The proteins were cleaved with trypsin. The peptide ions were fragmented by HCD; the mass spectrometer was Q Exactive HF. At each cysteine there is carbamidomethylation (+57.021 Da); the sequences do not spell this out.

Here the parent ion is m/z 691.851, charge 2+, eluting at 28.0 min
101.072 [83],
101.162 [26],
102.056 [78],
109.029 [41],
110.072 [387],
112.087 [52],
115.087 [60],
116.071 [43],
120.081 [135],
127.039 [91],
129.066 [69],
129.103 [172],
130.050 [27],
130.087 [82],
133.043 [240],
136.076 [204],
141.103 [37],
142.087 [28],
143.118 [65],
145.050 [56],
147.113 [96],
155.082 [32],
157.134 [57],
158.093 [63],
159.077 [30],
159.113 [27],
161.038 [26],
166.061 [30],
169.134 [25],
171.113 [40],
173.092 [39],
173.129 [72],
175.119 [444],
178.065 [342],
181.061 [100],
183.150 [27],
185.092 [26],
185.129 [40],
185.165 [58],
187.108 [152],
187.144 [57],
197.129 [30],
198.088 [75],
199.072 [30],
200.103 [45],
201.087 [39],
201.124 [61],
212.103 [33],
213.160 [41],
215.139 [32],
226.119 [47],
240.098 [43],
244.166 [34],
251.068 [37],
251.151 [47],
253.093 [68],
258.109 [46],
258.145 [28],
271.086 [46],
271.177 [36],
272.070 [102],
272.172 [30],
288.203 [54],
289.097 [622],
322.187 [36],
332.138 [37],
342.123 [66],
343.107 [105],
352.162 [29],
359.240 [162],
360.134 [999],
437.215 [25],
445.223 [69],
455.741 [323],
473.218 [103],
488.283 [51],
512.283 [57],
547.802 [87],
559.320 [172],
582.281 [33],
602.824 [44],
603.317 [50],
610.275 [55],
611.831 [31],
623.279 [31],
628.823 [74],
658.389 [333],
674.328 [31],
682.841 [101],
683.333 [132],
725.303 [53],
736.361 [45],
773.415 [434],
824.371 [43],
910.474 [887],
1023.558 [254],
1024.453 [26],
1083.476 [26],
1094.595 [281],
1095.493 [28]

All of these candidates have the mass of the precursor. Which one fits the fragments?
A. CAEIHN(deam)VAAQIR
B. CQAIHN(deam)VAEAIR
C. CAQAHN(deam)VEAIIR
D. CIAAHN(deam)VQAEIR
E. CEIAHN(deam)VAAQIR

Final answer: B, CQAIHN(deam)VAEAIR. Number of matched b and y ions: 4 for A, 22 for B, 7 for C, 5 for D and 4 for E.

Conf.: high, 99%
Fragment matches: 101.072 -> Imm-Q, 102.056 -> Imm-E, 110.072 -> Imm-H, 112.087 -> Imm-R-NH3, 133.043 -> a1, 143.118 -> int. VA-CO, 157.134 -> int. AI-CO, 158.093 -> y1-NH3, 171.113 -> int. VA, 173.092 -> int. AE-CO, 175.119 -> y1, 185.129 -> int. AI, 200.103 -> int. QA, 201.087 -> int. AE, 251.151 -> int. IH, 253.093 -> int. HN(deam), 271.086 -> b2-H2O, 271.177 -> y2-NH3, 272.070 -> b2-NH3, 288.203 -> y2, 289.097 -> b2, 322.187 -> int. AIH, 332.138 -> a3, 342.123 -> b3-H2O, 343.107 -> b3-NH3, 352.162 -> int. HN(deam)V, 359.240 -> y3, 360.134 -> b3, 437.215 -> int. AIHN(deam), 445.223 -> a4, 455.741 -> y8^2, 473.218 -> b4, 488.283 -> y4, 512.283 -> y9^2, 547.802 -> y10^2, 559.320 -> y5, 582.281 -> a5, 602.824 -> y11-H2O^2, 603.317 -> y11-NH3^2, 610.275 -> b5, 611.831 -> y11^2, 658.389 -> y6, 682.841 -> prec-H2O^2, 683.333 -> prec-NH3^2, 725.303 -> b6, 773.415 -> y7, 824.371 -> b7, 910.474 -> y8, 1023.558 -> y9, 1024.453 -> b9, 1094.595 -> y10, 1095.493 -> b10